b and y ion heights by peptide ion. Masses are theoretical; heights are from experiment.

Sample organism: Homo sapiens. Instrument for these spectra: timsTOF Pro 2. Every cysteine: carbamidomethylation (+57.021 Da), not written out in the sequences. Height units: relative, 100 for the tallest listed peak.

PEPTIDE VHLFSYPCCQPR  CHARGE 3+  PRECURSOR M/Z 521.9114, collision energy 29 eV
m=237.1346 i=28 <b2>; m=272.1717 i=26 <y2>
m=280.6341 i=48 <y4^2>; m=350.2187 i=16 <b3>
m=400.2303 i=31 <y3>; m=409.1758 i=3 <y6^2>
m=497.2871 i=30 <b4>; m=560.2609 i=77 <y4>
m=584.3191 i=32 <b5>; m=664.2997 i=8 <y10^2>
m=720.2916 i=100 <y5>; m=747.3824 i=51 <b6>
m=817.3444 i=59 <y6>; m=844.4352 i=3 <b7>
m=1067.4397 i=13 <y8>

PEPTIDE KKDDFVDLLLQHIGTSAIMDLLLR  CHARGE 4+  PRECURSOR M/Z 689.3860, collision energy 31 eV
m=437.2650 i=62 <y7^2>; m=514.3712 i=47 <y4>
m=629.3981 i=38 <y5>; m=733.3879 i=68 <b6>
m=760.4386 i=51 <y6>; m=941.5071 i=61 <b17^2>
m=998.0491 i=100 <b18^2>; m=1074.5830 i=8 <b9>
m=1132.6394 i=7 <y10>

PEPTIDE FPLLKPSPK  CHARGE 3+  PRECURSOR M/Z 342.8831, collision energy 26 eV
m=244.1656 i=100 <y2>; m=278.6763 i=65 <y5^2>
m=331.1976 i=48 <y3>; m=358.2125 i=51 <b3>
m=391.7604 i=63 <y7^2>; m=392.2418 i=50 <b7^2>
m=428.2504 i=47 <y4>; m=471.2966 i=54 <b4>
m=556.3453 i=61 <y5>; m=669.4294 i=74 <y6>
m=782.5134 i=55 <y7>

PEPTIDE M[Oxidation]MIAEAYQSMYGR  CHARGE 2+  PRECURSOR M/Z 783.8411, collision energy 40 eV
m=279.0832 i=100 <b2>; m=392.1672 i=42 <b3>
m=463.2043 i=42 <b4>; m=526.2442 i=6 <y4>
m=592.2469 i=33 <b5>; m=613.2762 i=73 <y5>
m=663.2841 i=6 <b6>; m=741.3348 i=13 <y6>
m=904.3982 i=69 <y7>; m=975.4353 i=33 <y8>
m=1041.4380 i=37 <b9>; m=1104.4779 i=19 <y9>
m=1175.5150 i=43 <y10>; m=1288.5990 i=53 <y11>